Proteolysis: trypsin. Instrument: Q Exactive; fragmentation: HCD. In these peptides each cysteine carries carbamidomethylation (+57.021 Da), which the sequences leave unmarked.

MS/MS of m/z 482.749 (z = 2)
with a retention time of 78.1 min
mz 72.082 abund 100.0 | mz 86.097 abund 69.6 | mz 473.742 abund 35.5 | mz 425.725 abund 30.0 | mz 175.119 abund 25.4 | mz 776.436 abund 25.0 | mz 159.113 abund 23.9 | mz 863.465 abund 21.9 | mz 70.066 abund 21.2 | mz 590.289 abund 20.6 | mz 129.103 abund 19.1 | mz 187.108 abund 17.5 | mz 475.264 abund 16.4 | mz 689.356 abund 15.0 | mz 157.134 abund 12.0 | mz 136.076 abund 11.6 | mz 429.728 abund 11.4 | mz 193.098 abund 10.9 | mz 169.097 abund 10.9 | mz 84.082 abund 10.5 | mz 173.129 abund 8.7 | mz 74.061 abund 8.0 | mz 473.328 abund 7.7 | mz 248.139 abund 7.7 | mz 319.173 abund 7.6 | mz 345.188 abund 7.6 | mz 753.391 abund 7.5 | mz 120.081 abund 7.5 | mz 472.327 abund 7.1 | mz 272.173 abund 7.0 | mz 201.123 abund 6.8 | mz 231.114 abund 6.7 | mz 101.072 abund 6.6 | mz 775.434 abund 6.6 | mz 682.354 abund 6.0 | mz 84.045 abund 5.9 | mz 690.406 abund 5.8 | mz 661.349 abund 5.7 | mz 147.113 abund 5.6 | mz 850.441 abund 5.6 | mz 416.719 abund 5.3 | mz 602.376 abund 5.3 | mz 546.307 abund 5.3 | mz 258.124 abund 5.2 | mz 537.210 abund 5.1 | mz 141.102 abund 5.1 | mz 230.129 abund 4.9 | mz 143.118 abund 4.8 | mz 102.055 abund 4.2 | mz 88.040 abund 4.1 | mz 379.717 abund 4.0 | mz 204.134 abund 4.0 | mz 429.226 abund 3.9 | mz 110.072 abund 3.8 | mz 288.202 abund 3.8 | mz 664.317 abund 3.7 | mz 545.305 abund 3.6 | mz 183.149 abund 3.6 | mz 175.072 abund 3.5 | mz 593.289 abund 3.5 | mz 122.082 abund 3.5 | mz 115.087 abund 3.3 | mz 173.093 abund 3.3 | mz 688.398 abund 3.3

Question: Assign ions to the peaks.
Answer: 72.082 (imm(V)) | 84.045 (imm(Q-NH3)) | 88.040 (imm(D)) | 101.072 (a1+) | 120.081 (imm(F)) | 175.119 (y1+) | 248.139 (a2+) | 258.124 (b2-H2O+) | 319.173 (y3+) | 345.188 (y7++) | 473.742 (p-H2O++) | 475.264 (y5+) | 590.289 (y6+) | 689.356 (y7+)

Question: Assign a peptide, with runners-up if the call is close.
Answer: QFVDGVSGR
Estimated confidence: 99%

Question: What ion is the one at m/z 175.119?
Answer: Peak at m/z 175.119, assigned y1+: the last residue (R), charge 1+.